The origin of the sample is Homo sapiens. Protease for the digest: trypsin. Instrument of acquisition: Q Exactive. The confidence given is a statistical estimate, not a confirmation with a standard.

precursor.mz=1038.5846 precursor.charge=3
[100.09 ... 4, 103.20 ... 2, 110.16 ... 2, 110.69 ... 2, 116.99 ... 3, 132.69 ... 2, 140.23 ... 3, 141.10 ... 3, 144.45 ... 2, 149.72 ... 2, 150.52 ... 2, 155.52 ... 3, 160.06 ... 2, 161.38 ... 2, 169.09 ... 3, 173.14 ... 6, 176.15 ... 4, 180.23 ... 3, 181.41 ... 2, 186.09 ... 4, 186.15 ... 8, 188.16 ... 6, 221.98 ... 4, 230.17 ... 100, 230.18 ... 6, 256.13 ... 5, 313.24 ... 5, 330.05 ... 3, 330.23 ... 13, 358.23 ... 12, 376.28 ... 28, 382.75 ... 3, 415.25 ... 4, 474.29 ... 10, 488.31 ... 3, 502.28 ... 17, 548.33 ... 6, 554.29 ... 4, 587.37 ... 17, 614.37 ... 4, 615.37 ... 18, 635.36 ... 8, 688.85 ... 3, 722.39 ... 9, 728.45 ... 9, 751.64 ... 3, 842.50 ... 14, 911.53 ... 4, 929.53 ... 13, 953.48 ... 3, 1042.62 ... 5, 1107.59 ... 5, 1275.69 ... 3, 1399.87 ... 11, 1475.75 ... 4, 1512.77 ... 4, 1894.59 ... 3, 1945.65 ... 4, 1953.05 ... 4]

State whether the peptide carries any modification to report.
The answer is yes: a TMT 6/10/11-plex tag on the N-terminus, a TMT 6/10/11-plex tag on K9 and a TMT 6/10/11-plex tag on K25.

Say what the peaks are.
376.28 (y1 +K[TMT6plex]), 548.33 (y3 +GD), 635.36 (y4 +S), 722.39 (y5 +S), 1107.59 (y9), 554.29 (y9^2+), 358.23 (b1 +[TMT6plex]-Q), 415.25 (b2 +G), 502.28 (b3 +S), 615.37 (b4 +L), 728.45 (b5 +I), 842.50 (b6 +N), 929.53 (b7 +S), 1399.87 (b9 +LK[TMT6plex]), 911.53 (b7-18), 330.23 (a1), 474.29 (a3), 587.37 (a4), 186.09 (internal GQ), 256.13 (internal GPT), 230.17 (tag ion)

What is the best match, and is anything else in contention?
[TMT6plex]-QGSLINSLK[TMT6plex]PSGPTPASGQLSSGDK[TMT6plex] (confident)

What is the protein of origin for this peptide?
Nuclear pore complex protein Nup214 (NUP214, P35658), residues 1165 to 1189.

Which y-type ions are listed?
y1, y3, y4, y5 and y9.